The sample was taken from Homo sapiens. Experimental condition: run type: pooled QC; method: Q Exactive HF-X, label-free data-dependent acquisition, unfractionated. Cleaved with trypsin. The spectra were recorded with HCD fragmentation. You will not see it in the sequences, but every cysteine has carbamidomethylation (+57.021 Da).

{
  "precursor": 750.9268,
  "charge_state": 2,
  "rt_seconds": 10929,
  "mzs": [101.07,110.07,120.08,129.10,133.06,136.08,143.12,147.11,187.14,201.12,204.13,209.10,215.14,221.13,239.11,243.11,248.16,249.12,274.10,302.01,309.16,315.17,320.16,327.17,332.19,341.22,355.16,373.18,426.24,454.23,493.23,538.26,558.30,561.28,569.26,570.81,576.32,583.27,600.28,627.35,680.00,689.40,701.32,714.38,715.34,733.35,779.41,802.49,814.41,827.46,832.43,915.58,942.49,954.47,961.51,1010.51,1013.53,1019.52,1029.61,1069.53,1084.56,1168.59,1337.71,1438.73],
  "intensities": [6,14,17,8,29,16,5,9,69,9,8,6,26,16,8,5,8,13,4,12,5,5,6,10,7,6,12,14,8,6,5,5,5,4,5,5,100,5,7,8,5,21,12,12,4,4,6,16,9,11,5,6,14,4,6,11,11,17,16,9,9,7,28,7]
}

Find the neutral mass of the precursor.
Subtract 1.00728 from the m/z and multiply the result by 2: 1499.839 Da.

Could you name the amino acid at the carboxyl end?
Lysine (K)

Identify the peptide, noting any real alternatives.
  VGDTVNLLIPFQGK: 99%

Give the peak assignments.
101.07: imm(Q), 120.08: imm(F), 129.10: a2+, 147.11: y1+, 204.13: y2+, 274.10: internal GDT, 315.17: y3-NH3+, 332.19: y3+, 341.22: internal NLL, 355.16: b4-H2O+, 454.23: b5-H2O+, 569.26: b6-NH3+, 576.32: y5+, 689.40: y6+, 802.49: y7+, 915.58: y8+, 1029.61: y9+, 1337.71: b13-NH3+

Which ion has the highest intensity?
The signal at m/z 576.32 is annotated y5+: the last 5 residues (PFQGK), charge 1+.

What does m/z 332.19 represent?
The identity of the m/z 332.19 peak is y3+: the last 3 residues (QGK), charge 1+.

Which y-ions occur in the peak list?
y1, y2, y3, y5, y6, y7, y8 and y9.

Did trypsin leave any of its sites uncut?
It has none.